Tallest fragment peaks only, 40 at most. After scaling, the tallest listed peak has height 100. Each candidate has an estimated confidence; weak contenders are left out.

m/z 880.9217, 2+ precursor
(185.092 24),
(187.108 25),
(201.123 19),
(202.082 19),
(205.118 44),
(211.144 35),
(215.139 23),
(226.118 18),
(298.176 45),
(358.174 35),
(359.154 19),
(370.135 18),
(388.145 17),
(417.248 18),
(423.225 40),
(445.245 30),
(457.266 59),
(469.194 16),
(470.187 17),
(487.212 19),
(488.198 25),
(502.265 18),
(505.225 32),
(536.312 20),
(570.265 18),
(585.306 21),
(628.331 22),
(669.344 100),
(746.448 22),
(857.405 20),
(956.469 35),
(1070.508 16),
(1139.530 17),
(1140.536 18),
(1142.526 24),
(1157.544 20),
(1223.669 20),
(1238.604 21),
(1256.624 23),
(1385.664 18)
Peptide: SPIFGPEEVNSVEGNSV
Assignment confidence: 0.99
Chemical formula: C76H117N19O29
Monoisotopic mass: 1759.8265 Da
Source protein: Polymeric immunoglobulin receptor (PIGR, P01833)
Location: 20-36
Species: Homo sapiens
Precursor neutral mass: 1759.829 Da
Specificity: one end was not made by the enzyme
Order not fixed by the main ion series: S1-P2, P6-E8, G14-N15, S16-V17
Labelled peaks: b2 = 185.09; y2-H2O = 187.11; NS internal = 202.08; y2 = 205.12; PI internal = 211.14; b3 = 298.18; y4-H2O = 358.17; y4-NH3 = 359.15; EGNS internal = 388.15; a4 = 417.25; b4 = 445.25; y5-H2O = 487.21; y5-NH3 = 488.20; b5 = 502.27; y5 = 505.23; b8 = 857.41; b9 = 956.47; b10 = 1070.51; b11-H2O = 1139.53; b11-H2O M+1 = 1140.54; b11 = 1157.54; b12-H2O = 1238.60; b12 = 1256.62; b13 = 1385.66

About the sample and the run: The analysed material came from Homo sapiens. Sample details: material: tracheal aspirate; clinical group: intubated premature infant with lung injury. Protease used: trypsin. The mass spectrometer used was Q Exactive, with HCD as the fragmentation method.